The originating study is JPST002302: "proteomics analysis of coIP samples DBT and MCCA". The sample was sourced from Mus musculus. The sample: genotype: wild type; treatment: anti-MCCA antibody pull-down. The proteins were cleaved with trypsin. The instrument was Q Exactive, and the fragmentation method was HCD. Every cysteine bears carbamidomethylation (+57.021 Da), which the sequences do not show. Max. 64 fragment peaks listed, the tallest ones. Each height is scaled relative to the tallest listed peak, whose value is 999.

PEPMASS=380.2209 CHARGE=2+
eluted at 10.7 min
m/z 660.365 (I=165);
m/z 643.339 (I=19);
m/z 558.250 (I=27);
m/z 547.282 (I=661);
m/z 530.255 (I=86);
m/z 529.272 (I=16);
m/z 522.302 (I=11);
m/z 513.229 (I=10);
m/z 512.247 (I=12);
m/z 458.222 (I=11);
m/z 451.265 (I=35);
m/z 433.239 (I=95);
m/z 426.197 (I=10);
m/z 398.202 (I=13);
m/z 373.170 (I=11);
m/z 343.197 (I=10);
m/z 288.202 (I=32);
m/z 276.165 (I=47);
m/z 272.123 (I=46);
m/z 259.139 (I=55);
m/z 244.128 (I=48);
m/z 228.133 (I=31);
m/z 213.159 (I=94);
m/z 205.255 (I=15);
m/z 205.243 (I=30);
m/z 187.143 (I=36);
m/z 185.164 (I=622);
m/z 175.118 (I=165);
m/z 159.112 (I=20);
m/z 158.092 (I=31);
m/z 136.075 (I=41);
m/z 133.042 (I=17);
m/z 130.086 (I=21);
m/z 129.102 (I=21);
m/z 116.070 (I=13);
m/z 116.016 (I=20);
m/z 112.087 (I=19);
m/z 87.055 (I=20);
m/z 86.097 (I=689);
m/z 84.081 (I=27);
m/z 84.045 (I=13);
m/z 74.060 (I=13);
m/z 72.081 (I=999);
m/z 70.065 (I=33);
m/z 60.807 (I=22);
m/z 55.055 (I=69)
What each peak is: none
Best hit: unassigned